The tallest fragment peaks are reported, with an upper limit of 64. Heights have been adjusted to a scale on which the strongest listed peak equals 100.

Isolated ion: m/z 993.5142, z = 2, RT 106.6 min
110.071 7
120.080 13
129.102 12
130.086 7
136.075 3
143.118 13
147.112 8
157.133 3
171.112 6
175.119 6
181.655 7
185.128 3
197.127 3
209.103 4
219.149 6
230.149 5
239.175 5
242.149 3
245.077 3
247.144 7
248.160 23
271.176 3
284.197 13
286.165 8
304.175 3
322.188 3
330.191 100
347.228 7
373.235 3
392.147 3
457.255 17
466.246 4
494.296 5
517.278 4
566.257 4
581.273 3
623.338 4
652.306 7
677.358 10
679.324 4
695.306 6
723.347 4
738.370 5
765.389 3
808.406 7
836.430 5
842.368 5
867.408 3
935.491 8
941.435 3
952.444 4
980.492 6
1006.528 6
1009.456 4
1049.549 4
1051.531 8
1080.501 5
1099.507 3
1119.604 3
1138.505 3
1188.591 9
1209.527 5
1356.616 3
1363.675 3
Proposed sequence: GLLAGESGIHALEDEFVTK
Match confidence: 0.99
Modifications: none; Theoretical neutral mass: 1985.0106 Da; Intensity explained: 39%; Bonds covered: 12 of 18; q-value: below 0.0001; Protein: 3-oxoacyl-[acyl-carrier-protein] synthase 1 (kasA, P9WQD9); Residues whose order the peaks leave open: G1-L2, A4-I9
Assignments:
147.112  y1 +K
248.160  y2 +T
347.228  y3 +V
494.296  y4 +F
623.338  y5 +E
738.370  y6 +D
867.408  y7 +E
980.492  y8 +L
1051.531  y9 +A
1188.591  y10 +H
171.112  b2 +GL
284.197  b3 +L
935.491  b10
1006.528  b11 +A
1119.604  b12 +L
1363.675  b14 +ED
129.102  y1-H2O
130.086  y1-NH3
230.149  y2-H2O
143.118  a2
242.149  int. LAG
322.188  int. IHA
392.147  int. DEF
110.071  immonium H
120.080  immonium F

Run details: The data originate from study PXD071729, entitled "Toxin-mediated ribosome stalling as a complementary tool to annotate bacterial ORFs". The sample derives from Mycobacterium tuberculosis H37Rv. Protease: trypsin. Instrument used: Orbitrap Eclipse.